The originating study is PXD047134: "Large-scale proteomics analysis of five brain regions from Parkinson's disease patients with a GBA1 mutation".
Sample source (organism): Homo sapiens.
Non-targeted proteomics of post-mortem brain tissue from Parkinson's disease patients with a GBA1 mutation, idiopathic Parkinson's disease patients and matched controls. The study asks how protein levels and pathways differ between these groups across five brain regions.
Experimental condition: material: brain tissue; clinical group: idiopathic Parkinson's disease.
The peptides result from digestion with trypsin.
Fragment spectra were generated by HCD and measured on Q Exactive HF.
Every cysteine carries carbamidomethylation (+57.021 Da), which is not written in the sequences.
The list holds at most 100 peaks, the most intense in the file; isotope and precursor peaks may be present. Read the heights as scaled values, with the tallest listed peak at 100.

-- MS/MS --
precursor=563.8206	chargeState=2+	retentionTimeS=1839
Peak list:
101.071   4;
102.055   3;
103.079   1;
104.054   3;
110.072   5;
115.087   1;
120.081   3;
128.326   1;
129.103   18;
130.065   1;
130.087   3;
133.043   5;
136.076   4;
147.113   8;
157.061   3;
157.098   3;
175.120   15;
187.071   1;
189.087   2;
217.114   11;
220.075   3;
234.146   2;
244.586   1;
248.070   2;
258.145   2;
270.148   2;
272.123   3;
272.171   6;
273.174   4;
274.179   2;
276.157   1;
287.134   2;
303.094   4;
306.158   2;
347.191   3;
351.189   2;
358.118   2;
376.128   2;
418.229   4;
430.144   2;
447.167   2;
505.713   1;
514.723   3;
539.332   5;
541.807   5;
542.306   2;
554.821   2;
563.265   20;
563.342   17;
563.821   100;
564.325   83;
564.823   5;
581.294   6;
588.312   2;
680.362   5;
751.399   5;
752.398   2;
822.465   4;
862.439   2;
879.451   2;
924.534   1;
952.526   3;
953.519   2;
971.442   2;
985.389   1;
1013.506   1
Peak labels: 175.120: y1; 189.087: b2; 270.148: b3-18; 418.229: b9-18^2; 539.332: y5; 554.821: prec-18^2; 563.821: prec^2; 564.325: prec^2+i; 564.823: prec^2+2i; 588.312: b6; 822.465: y8-17; 924.534: a10; 952.526: b10
Call: TSVGSRPPAVR
Reliability: strong, 90%
Next best: none in contention
Modifications: none; Molecular formula: C47H83N17O15; Bonds covered: 3 of 10; Protein: FSD1-like protein (FSD1L, Q9BXM9); Position in protein: 351-361; Organism: Homo sapiens; Measured neutral mass: 1125.627 Da